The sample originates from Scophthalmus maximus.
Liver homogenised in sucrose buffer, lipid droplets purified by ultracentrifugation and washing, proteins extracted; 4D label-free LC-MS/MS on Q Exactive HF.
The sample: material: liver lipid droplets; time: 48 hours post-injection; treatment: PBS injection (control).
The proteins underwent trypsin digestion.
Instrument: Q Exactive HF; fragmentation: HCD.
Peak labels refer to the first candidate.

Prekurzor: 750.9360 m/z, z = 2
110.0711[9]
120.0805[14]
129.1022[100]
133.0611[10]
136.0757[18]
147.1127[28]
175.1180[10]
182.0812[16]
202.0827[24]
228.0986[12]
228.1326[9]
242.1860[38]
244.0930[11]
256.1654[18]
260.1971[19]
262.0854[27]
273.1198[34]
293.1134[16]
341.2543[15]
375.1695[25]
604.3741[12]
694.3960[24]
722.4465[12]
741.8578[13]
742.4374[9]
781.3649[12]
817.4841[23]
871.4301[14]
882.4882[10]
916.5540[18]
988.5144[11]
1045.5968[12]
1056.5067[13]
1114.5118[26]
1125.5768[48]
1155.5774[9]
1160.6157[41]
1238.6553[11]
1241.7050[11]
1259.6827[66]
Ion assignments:
129.10	y1-H2O
147.11	y1
242.19	b2
260.20	y2
341.25	b3
604.37	y6
694.40	y13++
817.48	y8
916.55	y9
1045.60	y10
1125.58	b11-NH3
1160.62	y11
1259.68	y12
Call: LKVDEVNVSSAVLK
Posterior probability: 0.99
Also possible: nothing close
Elemental formula: C66H117N17O22